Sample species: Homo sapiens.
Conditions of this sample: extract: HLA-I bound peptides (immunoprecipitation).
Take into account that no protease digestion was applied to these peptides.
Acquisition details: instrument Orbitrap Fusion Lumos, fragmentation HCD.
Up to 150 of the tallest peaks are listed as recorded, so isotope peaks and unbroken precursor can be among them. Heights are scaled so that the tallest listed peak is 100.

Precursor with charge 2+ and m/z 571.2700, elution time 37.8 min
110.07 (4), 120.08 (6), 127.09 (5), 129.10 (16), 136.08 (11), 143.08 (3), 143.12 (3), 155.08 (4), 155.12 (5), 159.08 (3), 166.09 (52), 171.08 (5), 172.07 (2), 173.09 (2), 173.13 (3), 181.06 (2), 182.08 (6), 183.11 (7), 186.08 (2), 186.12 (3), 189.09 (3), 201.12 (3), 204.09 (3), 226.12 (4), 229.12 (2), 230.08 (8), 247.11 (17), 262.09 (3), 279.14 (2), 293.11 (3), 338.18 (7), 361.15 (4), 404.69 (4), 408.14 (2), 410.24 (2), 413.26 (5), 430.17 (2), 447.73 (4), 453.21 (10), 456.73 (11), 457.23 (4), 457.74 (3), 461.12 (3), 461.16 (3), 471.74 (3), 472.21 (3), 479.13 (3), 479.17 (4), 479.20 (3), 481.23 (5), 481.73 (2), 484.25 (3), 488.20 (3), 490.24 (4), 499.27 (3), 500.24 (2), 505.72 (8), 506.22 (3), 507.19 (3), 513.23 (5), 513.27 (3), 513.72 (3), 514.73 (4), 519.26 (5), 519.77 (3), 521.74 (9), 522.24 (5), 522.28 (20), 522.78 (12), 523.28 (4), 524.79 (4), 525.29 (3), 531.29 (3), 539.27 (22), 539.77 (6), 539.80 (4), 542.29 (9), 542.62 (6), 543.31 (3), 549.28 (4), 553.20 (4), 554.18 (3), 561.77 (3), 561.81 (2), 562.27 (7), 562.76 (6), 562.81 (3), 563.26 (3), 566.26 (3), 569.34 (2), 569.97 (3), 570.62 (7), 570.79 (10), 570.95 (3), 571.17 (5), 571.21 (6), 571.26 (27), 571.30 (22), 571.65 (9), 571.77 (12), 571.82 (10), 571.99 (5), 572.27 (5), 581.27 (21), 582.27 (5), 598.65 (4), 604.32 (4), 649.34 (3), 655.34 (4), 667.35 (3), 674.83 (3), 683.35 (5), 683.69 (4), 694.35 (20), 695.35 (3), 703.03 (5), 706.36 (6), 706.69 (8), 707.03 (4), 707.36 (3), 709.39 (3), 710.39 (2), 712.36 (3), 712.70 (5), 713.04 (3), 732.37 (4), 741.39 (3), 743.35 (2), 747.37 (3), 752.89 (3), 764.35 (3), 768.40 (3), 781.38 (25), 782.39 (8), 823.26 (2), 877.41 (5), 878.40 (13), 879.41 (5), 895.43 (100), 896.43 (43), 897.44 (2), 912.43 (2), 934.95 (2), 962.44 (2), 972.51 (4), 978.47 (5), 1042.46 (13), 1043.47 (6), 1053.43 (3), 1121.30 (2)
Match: VM[Oxidation]NSLQDRY
Assignment confidence: 0.99
Mods: oxidation on M2
Elemental formula: C47H76N14O17S
Monoisotopic mass: 1140.5234 Da
Error: +1.8 ppm
Intensity explained: 42%
Bonds covered: 8 of 8
Protein: ADP-ribosylation factor GTPase-activating protein 2 (ARFGAP2, Q8N6H7)
Position in protein: 510-518
Residues the ladder does not order: none
Fragment matches: 895.43 is y7; 896.43 is y7 isotope; 781.38 is y6; 539.27 is p-CH4SO²⁺; 581.27 is y4; 694.35 is y5; 247.11 is b2; 1042.46 is y8; 878.40 is y7-NH3; 136.08 is Imm-Y; 453.21 is y3; 521.74 is y8²⁺; 782.39 is y6 isotope; 562.27 is p-H2O²⁺; 338.18 is y2; 183.11 is b2-CH4SO; 562.76 is p-NH3²⁺; 539.77 is p-CH4SO²⁺ isotope; 1043.47 is y8 isotope; 182.08 is y1; 513.23 is y8-NH3²⁺; 978.47 is y8-CH4SO; 522.24 is y8²⁺ isotope; 877.41 is y7-H2O; 582.27 is y4 isotope; 361.15 is b3; 262.09 is internal M[Oxidation]N; 695.35 is y5 isotope; 563.26 is y4-H2O; 513.72 is y8-NH3²⁺ isotope; 173.13 is internal SL-CO; 201.12 is internal SL; 764.35 is y6-NH3; 472.21 is b8-NH3²⁺; 897.44 is y7 2nd isotope; 430.17 is b4-H2O